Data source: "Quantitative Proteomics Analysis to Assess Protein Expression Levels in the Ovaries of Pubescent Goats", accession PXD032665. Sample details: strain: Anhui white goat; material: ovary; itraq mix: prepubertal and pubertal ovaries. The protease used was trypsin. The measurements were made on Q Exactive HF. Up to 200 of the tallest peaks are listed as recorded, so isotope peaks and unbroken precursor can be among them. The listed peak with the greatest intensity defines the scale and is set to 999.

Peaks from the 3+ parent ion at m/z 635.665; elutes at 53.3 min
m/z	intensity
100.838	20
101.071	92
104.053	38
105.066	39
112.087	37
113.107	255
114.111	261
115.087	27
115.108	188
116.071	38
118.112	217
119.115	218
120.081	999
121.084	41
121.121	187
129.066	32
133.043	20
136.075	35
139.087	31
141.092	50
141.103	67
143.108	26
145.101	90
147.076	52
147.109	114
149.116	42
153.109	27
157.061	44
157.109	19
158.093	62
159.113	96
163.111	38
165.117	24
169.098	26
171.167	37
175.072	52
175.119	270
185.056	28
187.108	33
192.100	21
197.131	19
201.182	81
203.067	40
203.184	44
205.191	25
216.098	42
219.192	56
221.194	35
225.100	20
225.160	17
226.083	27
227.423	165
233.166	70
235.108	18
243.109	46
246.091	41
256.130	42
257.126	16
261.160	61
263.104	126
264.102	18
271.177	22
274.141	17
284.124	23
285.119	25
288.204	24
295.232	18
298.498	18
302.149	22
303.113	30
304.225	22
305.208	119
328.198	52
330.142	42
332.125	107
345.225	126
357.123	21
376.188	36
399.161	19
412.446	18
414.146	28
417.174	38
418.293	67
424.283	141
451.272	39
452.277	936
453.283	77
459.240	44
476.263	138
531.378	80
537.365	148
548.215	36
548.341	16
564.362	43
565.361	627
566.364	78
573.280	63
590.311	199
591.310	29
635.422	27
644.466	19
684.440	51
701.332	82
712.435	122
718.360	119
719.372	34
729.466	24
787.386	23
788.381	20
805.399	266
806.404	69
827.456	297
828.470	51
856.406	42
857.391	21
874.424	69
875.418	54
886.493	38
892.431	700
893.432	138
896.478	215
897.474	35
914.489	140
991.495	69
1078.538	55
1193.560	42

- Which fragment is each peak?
  101.071 is imm. Q, 104.053 is imm. M, 112.087 is imm. R-NH3, 113.107 is reporter, 114.111 is reporter, 115.108 is reporter, 118.112 is reporter, 119.115 is reporter, 121.121 is reporter, 147.076 is internal-SS-CO, 157.061 is internal-SS-H2O, 157.109 is y1-H2O, 158.093 is y1-NH3, 159.113 is internal-SV-CO, 169.098 is internal-SV-H2O, 175.072 is internal-SS, 175.119 is y1, 185.056 is internal-DS-H2O, 187.108 is internal-SV, 203.067 is internal-DS, 216.098 is internal-SQ, 233.166 is internal-LF-CO, 235.108 is internal-FD-CO, 243.109 is internal-QN, 246.091 is internal-NM, 256.130 is internal-SVS-H2O, 261.160 is internal-LF, 263.104 is internal-FD, 271.177 is y2-NH3, 274.141 is internal-SVS, 288.204 is y2, 303.113 is internal-NMG, 328.198 is y3-NH3, 330.142 is internal-SQN, 345.225 is y3, 376.188 is internal-LFD, 417.174 is internal-SSQN, 424.283 is a1, 452.277 is b1, 453.283 is b1 isotope, 459.240 is y4-NH3, 476.263 is y4, 537.365 is a2, 565.361 is b2, 566.364 is b2 isotope, 573.280 is y5-NH3, 590.311 is y5, 591.310 is y5 isotope, 684.440 is a3, 701.332 is y6-NH3, 712.435 is b3, 718.360 is y6, 787.386 is y7-H2O, 805.399 is y7, 806.404 is y7 isotope, 827.456 is b4, 874.424 is y8-H2O, 886.493 is a5, 892.431 is y8, 893.432 is y8 isotope, 896.478 is b5-H2O, 897.474 is b5-H2O isotope, 914.489 is b5, 991.495 is y9, 1078.538 is y10, 1193.560 is y11

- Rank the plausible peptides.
  1. (itraq8)-FLFDSVSSQNMGLR	0.99